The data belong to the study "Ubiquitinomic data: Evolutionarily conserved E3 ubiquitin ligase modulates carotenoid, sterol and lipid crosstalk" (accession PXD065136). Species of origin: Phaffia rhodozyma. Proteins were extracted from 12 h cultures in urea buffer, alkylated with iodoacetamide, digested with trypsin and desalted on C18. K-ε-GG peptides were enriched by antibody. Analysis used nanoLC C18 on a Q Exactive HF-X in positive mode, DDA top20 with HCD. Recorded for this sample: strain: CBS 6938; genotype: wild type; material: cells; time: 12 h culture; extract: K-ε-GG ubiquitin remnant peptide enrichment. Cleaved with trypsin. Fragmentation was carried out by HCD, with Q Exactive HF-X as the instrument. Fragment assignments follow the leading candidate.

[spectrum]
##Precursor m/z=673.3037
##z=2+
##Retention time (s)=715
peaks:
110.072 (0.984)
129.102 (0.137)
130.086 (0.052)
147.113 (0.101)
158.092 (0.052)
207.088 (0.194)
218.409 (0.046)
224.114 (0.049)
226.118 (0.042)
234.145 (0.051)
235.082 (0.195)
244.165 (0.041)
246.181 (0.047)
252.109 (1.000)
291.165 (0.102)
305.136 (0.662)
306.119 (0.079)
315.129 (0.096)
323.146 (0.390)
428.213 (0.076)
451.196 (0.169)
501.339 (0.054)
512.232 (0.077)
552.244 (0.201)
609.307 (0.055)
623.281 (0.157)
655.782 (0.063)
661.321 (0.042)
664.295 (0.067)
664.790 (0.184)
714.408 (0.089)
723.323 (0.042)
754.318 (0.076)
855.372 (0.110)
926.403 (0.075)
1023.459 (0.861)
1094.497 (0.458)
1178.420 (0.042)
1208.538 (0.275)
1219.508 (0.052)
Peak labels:
- y1 +K, 147.113
- y2 +S, 234.145
- y3 +G, 291.165
- y4 +C(cam), 451.196
- y5 +T, 552.244
- y6 +A, 623.281
- y7 +M, 754.318
- y8 +T, 855.372
- y9 +A, 926.403
- y10 +P, 1023.459
- y10 2+, 512.232
- y11 +A, 1094.497
- y12 +N, 1208.538
- b2 +HN, 252.109
- b3 +A, 323.146
- b7, 723.323
- y1-H2O, 129.102
- y1-NH3, 130.086
- b2-NH3, 235.082
- b3-H2O, 305.136
- b3-NH3, 306.119
- a2, 224.114
- precursor-H2O 2+, 664.295
- precursor-NH3 2+, 664.790
- immonium H, 110.072
Ranked matches: {"HNAPATMATC(cam)GSK": "99%"}
PTMs: carbamidomethylation on C10
Molecular formula: C53H88N18O19S2
Monoisotopic mass: 1344.5915 Da
Precursor error: +1.0 ppm
Explained intensity: 87%
Protein match: DNA-directed RNA polymerase subunit (A0A0F7SPB4)
Position in protein: 776-788
Protein's organism: Phaffia rhodozyma